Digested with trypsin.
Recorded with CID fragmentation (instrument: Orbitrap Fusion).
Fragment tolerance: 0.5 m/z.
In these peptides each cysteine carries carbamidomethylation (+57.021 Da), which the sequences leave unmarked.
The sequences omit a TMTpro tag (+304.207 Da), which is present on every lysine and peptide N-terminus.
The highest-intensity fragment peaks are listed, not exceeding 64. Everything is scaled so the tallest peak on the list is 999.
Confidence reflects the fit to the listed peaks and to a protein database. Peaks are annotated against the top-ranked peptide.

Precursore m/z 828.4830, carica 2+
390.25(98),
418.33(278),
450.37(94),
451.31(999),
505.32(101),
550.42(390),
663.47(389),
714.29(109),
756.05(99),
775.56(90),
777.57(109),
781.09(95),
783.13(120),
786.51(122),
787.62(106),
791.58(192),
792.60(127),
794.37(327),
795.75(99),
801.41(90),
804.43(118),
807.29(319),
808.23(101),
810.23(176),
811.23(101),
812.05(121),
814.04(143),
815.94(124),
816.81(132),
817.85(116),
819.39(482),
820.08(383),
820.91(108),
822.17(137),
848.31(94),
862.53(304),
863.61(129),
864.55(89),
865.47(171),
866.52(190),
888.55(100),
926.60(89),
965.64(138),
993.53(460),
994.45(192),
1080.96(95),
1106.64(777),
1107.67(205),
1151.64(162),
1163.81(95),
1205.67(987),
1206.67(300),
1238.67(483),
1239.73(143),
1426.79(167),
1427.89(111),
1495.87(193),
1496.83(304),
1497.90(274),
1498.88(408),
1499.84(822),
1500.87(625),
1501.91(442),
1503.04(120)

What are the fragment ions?
- 390.25: a1+
- 418.33: b1+
- 451.31: y1+
- 505.32: b2+
- 550.42: y2+
- 663.47: y3+
- 791.58: y4+
- 792.60: y4+ isotope
- 794.37: b4+
- 819.39: prec-H2O++
- 862.53: y5+
- 863.61: y5+ isotope
- 865.47: b5+
- 993.53: b6+
- 994.45: b6+ isotope
- 1106.64: b7+
- 1107.67: b7+ isotope
- 1151.64: y7+
- 1205.67: b8+
- 1206.67: b8+ isotope
- 1238.67: y8+
- 1239.73: y8+ isotope

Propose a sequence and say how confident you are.
LSCEAQLVK [0.99]

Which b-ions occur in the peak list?
b1, b2, b4, b5, b6, b7 and b8.

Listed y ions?
y1, y2, y3, y4, y5, y7 and y8.

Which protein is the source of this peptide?
CDK5 regulatory subunit-associated protein 2 (CDK5RAP2, Q96SN8), residues 851 to 859.

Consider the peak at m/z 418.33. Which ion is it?
The signal at m/z 418.33 corresponds to b1+, namely the first residue (L), charge 1+.